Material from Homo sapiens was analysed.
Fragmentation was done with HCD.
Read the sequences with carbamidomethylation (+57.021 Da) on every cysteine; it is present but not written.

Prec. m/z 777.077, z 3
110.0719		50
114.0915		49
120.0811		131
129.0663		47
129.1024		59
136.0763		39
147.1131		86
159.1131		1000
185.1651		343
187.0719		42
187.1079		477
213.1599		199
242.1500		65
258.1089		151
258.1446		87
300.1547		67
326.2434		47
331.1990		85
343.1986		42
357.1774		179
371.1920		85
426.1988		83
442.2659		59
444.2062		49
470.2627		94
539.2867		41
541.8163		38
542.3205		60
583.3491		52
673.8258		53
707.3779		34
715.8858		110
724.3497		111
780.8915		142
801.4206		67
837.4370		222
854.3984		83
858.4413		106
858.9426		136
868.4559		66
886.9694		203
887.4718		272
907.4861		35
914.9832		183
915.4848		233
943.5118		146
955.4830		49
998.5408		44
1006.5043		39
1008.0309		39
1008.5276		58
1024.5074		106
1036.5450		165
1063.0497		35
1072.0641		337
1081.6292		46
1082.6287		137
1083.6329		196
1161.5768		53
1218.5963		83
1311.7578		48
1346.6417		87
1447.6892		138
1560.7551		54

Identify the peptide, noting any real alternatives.
* SVAGEIVLITGAGHGIGRQTTYE	99%

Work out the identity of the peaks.
a_2 = 159.1131 | b_2 = 187.1079 | IV-28 internal = 185.1651 | y_21^2+ = 1072.0641 | y_17^2+ isotope = 887.4718 | y_16^2+ = 837.4370 | y_17^2+ = 886.9694 | IV internal = 213.1599 | VAGE internal = 357.1774 | y_20^2+ = 1036.5450 | AGE internal = 258.1089 | y_18^2+ = 943.5118 | y_15^2+ = 780.8915 | y_14 = 1447.6892 | y_14^2+ = 724.3497 | y_9 = 1024.5074 | y_13 = 1346.6417 | b_3 = 258.1446 | AGEI internal = 371.1920 | y_7 = 854.3984 | b_5-18 = 426.1988 | y_11 = 1218.5963 | GEI internal = 300.1547 | y_19^2+ isotope = 1008.5276 | y_13^2+ = 673.8258 | y_10 = 1161.5768 | immonium H = 110.0719 | b_5 = 444.2062 | AG internal = 129.0663 | IVL internal = 326.2434 | GE internal = 187.0719 | ITGA internal = 343.1986 | b_6-18 = 539.2867 | y_9-18 = 1006.5043 | immonium Y = 136.0763 | y_19^2+ = 1008.0309 | y_21-18^2+ = 1063.0497

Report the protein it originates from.
17-beta-hydroxysteroid dehydrogenase 13 (HSD17B13, Q7Z5P4), residues 33 to 55.